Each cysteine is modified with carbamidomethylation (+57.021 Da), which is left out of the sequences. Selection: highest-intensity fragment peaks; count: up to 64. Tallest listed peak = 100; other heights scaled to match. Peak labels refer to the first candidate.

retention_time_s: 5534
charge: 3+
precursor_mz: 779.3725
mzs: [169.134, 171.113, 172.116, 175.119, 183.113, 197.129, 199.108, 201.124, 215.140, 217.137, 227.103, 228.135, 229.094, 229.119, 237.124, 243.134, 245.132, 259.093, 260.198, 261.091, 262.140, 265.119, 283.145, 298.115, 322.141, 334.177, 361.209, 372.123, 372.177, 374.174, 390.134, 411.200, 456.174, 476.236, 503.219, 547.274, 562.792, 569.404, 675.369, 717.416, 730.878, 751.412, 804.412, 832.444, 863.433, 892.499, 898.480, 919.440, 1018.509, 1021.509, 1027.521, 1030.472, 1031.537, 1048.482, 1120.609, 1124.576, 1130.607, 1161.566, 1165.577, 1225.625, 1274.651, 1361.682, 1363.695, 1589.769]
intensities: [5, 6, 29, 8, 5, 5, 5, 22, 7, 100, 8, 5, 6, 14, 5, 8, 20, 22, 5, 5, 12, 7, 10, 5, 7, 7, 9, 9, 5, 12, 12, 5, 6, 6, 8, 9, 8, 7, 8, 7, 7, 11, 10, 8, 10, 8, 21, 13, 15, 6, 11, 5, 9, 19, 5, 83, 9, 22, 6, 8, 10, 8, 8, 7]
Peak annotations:
217.137  a2
1161.566  y10
245.132  b2
1048.482  y9
919.440  y8
390.134  int EEM
262.140  y2
374.174  b3
1274.651  y11
804.412  y7
372.123  int EEM-H2O
547.274  y5
361.209  y3
503.219  b4
675.369  y6
1361.682  y12
1589.769  y14
476.236  y4
1030.472  y9-H2O
372.177  int IEE
First choice: MIEEMINNSLLEDEKADVDK
Confidence: almost certain
Mods: none; Calculated mass: 2335.0923 Da; Mass error: +1.4 ppm; Explained intensity: 40%; Bonds covered: 15 of 19; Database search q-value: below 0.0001; Species: Fusobacterium nucleatum; Neutral mass: 2335.096 Da
Probably mixed in: LGYTPEFTQLAYR (2+), giving b2 171.113, y1 175.119, b3 334.177, y6 751.412, y7 898.480, y8 1027.521, y9 1124.576, y10 1225.625

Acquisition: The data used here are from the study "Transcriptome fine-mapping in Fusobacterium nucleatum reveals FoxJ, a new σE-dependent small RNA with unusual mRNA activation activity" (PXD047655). Sampled organism(s): Fusobacterium nucleatum subsp. nucleatum ATCC 23726. The sample: strain: ATCC 23726; material: cells; genome: NZ_CP028109.1. The protease used was trypsin. How were the spectra acquired? On Orbitrap Fusion, using HCD.